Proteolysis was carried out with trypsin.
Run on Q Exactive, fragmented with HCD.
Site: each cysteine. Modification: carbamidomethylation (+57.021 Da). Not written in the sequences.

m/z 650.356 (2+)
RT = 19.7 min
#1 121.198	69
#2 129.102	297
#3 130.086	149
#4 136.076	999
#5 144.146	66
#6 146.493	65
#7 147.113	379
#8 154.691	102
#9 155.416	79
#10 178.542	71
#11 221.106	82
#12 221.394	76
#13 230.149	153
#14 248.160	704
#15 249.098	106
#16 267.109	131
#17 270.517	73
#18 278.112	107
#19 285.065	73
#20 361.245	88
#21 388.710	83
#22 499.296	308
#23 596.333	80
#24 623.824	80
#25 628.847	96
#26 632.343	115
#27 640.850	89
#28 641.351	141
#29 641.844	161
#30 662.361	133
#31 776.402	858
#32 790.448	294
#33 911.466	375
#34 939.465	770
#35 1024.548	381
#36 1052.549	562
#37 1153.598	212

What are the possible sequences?
#1 RATAVYNYLTK | 0.99

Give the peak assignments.
129.102: y1-18
130.086: y1-17
136.076: Imm-Y
147.113: y1
230.149: y2-18
248.160: y2
278.112: int YN
361.245: y3
499.296: b5
641.351: parent-18^2
641.844: parent-17^2
662.361: b6
776.402: b7
911.466: a8
939.465: b8
1024.548: a9
1052.549: b9
1153.598: b10

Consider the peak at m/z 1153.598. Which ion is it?
You are looking at b10 at m/z 1153.598, which corresponds to the first 10 residues (RATAVYNYLT), charge 1+.

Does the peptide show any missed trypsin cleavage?
After R1; 1 in total.

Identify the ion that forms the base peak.
The signal at m/z 136.076 is annotated Imm-Y: the immonium ion of tyrosine.

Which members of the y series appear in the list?
y1, y2 and y3.